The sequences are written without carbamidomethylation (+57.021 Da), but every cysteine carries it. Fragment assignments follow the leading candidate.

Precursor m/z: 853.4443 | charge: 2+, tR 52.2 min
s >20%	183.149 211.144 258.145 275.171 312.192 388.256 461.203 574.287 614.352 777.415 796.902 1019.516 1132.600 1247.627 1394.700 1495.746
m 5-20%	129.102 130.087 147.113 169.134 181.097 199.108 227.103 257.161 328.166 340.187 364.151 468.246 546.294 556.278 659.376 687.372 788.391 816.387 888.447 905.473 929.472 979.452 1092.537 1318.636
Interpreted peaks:
147.113,y1
275.171,y2
388.256,y3
614.352,y5
777.415,y6
905.473,y7
1019.516,y8
1132.600,y9
1247.627,y10
1394.700,y11
1495.746,y12
796.902,y13^2+
211.144,b2
312.192,b3
574.287,b5
687.372,b6
929.472,b8
1092.537,b9
1318.636,b11
129.102,y1-18
130.087,y1-17
257.161,y2-18
258.145,y2-17
888.447,y7-17
788.391,y13-17^2+
556.278,b5-18
183.149,a2
546.294,a5
659.376,a6
181.097,PT-18 internal
199.108,PT internal
227.103,PE internal
340.187,PEI internal
364.151,TFD internal
461.203,PTFD internal
468.246,PEIQ internal
Match: LPTFDINQYPEIQK
Reliability: very high
Modifications: none | Elemental formula: C79H120N18O24 | Monoisotopic mass: 1704.8723 Da | Precursor mass error: +1.0 ppm | Cleavages seen: 12 of 13 | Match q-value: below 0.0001 | Protein: Amino acid carrier protein (GPY51_01330, A0A6L9JMD0) | Position in protein: 451-464 | Species: Photorhabdus laumondii | Order taken from the database: P10-E11

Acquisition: Derived from Photorhabdus laumondii. Cleaved with trypsin. Acquisition instrument: Q Exactive.